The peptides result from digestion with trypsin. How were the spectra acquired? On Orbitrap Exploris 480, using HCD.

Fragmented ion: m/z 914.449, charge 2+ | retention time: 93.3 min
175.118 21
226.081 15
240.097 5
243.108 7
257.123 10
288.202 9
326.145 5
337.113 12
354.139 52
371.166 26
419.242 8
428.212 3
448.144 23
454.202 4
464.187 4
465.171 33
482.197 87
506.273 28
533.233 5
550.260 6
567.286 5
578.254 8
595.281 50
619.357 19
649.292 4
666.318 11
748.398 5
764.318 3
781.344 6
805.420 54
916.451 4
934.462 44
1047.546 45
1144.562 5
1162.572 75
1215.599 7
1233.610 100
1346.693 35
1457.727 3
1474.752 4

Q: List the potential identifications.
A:
* [-17.0265]-QNQQLADLEGEISMLR: confident, 99%

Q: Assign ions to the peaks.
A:
mz,ion
1233.610,y11
482.197,b4
1162.572,y10
805.420,y7
354.139,b3
595.281,b5
1047.546,y9
934.462,y8
1346.693,y12
465.171,b4-NH3
506.273,y4
371.166,int(NQQ)
175.118,y1
619.357,y5
226.081,b2
337.113,b3-NH3
666.318,b6
257.123,int(QQ)
288.202,y2
578.254,b5-NH3
419.242,y3
243.108,int(NQ)
1215.599,y11-H2O
781.344,b7
748.398,y6
567.286,a5
1144.562,y10-H2O
326.145,a3
464.187,b4-H2O
916.451,y8-H2O
454.202,a4
1474.752,y13
649.292,b6-NH3
1457.727,y13-NH3
764.318,b7-NH3
428.212,int(QLAD)

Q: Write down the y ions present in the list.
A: y1, y2, y3, y4, y5, y6, y7, y8, y9, y10, y11, y12 and y13.

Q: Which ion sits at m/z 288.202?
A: For m/z 288.202, the assignment is y2: the last 2 residues (LR), charge 1+.

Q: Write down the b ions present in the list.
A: b2, b3, b4, b5, b6 and b7.

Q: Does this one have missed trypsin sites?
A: The peptide contains none.